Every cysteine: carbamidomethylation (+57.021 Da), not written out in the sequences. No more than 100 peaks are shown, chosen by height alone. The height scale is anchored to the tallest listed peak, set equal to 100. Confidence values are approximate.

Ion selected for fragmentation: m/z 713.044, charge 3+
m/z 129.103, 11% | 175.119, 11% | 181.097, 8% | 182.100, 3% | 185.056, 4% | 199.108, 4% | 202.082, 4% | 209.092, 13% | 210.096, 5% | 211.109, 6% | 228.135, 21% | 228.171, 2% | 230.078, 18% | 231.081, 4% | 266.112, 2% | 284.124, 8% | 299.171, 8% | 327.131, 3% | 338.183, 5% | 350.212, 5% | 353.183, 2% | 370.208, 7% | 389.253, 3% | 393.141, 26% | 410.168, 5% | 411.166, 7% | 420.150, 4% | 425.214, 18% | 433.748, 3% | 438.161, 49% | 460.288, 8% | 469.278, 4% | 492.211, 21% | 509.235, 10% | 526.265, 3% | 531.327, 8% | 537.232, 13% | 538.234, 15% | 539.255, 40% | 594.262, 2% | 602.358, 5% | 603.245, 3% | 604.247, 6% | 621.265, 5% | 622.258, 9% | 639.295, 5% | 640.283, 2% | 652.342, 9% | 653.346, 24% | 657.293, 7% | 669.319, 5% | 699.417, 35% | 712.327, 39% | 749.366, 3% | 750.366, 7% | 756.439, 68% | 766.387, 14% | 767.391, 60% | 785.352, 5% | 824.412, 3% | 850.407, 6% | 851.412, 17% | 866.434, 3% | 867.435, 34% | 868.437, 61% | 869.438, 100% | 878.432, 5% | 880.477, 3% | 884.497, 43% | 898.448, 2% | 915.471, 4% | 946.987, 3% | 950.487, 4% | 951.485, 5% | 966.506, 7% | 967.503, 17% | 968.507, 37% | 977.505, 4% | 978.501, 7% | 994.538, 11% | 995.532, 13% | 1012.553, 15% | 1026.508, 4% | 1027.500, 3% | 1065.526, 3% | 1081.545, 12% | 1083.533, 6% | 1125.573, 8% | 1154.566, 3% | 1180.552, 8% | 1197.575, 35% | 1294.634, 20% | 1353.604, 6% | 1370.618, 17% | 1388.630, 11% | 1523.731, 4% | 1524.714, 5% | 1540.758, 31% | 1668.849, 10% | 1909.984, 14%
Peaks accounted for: 175.119 = y_1, 389.253 = y_3, 460.288 = y_4, 531.327 = y_5, 602.358 = y_6, 699.417 = y_7, 350.212 = y_7^2+, 756.439 = y_8, 884.497 = y_9, 1012.553 = y_10, 1540.758 = y_15, 1668.849 = y_16, 1909.984 = y_19, 228.135 = b_2, 299.171 = b_3, 370.208 = b_4, 469.278 = b_5, 994.538 = b_10, 1125.573 = b_11, 433.748 = y_9-H2O^2+, 995.532 = y_10-NH3, 1523.731 = y_15-NH3, 946.987 = y_19-NH3^2+, 211.109 = b_2-NH3, 353.183 = b_4-NH3, 977.505 = b_10-NH3, 866.434 = b_18-NH3^2+, 284.124 = internal-PAD
Peptide matches: {"VQAAVKPADNMQQGPAAATLR": 0.99}
Calculated mass: 2136.1110 Da
Share of listed intensity explained: 27%
Cleavages seen: 15 of 20
Protein's organism: Trichoplusia ni
Residues the ladder does not order: V1-Q2, P7-N10, T19-L20

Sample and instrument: Organisms in this study: Spodoptera frugiperda and Trichoplusia ni. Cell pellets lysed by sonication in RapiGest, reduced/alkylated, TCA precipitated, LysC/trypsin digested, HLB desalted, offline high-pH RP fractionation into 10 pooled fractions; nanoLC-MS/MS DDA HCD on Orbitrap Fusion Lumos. Recorded for this sample: strain: High Five; material: cells; extract: tryptic peptides, high pH reversed-phase prefractionated; method: MaxQuant Andromeda peak list, HCD FTMS. Digested with trypsin. Processing: isotope clusters collapsed and converted to charge 1; other peaks left as measured.